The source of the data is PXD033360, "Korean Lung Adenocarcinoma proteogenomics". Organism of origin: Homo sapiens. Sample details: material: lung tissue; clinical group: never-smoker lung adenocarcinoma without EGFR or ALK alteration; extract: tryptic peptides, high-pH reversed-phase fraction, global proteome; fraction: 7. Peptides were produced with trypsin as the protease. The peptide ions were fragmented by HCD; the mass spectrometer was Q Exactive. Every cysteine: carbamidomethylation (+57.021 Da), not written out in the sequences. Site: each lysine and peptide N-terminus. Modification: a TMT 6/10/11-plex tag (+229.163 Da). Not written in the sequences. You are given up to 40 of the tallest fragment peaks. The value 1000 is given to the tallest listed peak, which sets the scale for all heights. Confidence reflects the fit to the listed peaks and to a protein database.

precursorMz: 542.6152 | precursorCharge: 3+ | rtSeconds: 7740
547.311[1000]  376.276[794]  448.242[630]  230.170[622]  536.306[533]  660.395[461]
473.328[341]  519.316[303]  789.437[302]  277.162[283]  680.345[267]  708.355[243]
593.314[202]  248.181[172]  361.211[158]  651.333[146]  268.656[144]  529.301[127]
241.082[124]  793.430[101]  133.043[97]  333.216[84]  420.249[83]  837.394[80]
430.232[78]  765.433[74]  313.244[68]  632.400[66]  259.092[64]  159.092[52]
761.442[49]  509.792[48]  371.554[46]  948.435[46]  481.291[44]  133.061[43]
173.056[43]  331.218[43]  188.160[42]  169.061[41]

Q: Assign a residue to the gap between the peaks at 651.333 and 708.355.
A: The peaks are 57.022 apart, matching glycine (G) with residue mass 57.021.

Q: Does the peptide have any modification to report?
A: No modifications to list.

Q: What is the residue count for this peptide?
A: Its length is 10 residues.

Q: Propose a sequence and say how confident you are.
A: MSVIEEGDCK (near certain, 99%)

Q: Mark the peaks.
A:
376.276 y1
536.306 y2
268.656 y2 2+
651.333 y3
708.355 y4
837.394 y5
361.211 b1
448.242 b2
547.311 b3
660.395 b4
789.437 b5
948.435 y6-H2O
430.232 b2-H2O
529.301 b3-H2O
333.216 a1
420.249 a2
519.316 a3
632.400 a4
761.442 a5
173.056 internal GD
241.082 internal EE-H2O
259.092 internal EE
133.043 immonium C(cam)
230.170 cleaved tag

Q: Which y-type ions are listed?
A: y1, y2, y3, y4 and y5.

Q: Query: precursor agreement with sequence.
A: The mass error is +1.9 ppm, as the calculated m/z is 542.6142.